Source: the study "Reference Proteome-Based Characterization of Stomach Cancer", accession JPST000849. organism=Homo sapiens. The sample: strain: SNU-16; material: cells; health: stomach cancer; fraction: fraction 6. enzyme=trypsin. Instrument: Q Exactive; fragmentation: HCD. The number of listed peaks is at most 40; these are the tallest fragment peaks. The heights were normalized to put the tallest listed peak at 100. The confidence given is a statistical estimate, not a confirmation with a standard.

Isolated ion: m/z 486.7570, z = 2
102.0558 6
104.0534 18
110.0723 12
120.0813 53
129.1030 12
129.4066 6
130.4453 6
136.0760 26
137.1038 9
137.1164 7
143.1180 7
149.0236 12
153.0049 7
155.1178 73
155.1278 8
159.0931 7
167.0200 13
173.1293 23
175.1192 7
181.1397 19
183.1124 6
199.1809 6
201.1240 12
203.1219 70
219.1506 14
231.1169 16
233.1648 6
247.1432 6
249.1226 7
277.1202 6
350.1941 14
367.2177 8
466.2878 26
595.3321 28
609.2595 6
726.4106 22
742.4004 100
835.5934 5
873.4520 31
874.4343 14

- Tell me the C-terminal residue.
  Residue: arginine (R).

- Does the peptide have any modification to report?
  Yes, namely a heavy SILAC label on R7.

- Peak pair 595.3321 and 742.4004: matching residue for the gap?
  A difference of 147.0683 is observed; it matches phenylalanine (F), residue mass 147.0684.

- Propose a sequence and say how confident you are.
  {"VMFEVWR(+6)": "99%"}

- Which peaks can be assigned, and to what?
  102.0558 = imm(E), 104.0534 = imm(M), 120.0813 = imm(F), 159.0931 = imm(W), 181.1397 = y(1), 203.1219 = a(2), 231.1169 = b(2), 249.1226 = internal FE-CO, 277.1202 = internal FE, 350.1941 = a(3), 367.2177 = y(2), 466.2878 = y(3), 595.3321 = y(4), 742.4004 = y(5)

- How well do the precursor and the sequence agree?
  The error is 0.0 ppm, given a calculated m/z of 486.7570.

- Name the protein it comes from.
  Nuclear cap-binding protein subunit 1 (NCBP1, Q09161), residues 589 to 595.